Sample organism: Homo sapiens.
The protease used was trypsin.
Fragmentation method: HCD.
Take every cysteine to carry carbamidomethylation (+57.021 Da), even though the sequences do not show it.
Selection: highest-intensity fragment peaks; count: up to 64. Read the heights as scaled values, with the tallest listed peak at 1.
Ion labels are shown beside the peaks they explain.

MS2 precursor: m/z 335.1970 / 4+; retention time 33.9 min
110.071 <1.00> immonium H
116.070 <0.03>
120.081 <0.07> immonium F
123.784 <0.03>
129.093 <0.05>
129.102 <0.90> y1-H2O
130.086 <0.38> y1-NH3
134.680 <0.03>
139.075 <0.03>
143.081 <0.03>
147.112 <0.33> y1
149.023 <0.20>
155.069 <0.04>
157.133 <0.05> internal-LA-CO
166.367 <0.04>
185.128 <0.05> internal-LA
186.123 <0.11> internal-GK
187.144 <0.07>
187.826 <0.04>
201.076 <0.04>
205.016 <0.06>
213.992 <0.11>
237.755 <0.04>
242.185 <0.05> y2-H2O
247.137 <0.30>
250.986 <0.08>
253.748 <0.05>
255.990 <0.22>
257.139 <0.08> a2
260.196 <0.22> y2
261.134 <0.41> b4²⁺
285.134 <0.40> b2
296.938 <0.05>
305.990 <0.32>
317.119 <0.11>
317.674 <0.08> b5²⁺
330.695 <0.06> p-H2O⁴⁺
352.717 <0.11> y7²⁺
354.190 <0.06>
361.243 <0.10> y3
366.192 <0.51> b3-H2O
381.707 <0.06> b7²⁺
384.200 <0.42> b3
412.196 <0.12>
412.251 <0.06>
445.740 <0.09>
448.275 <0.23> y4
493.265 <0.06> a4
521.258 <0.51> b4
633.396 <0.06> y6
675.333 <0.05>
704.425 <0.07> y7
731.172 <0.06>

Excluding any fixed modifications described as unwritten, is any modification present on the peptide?
No reportable modification.

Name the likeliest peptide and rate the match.
  HFVHLAGKSTLK: firm, 99%

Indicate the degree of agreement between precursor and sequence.
m/z calculated: 335.1977. Resulting error: -2.0 ppm.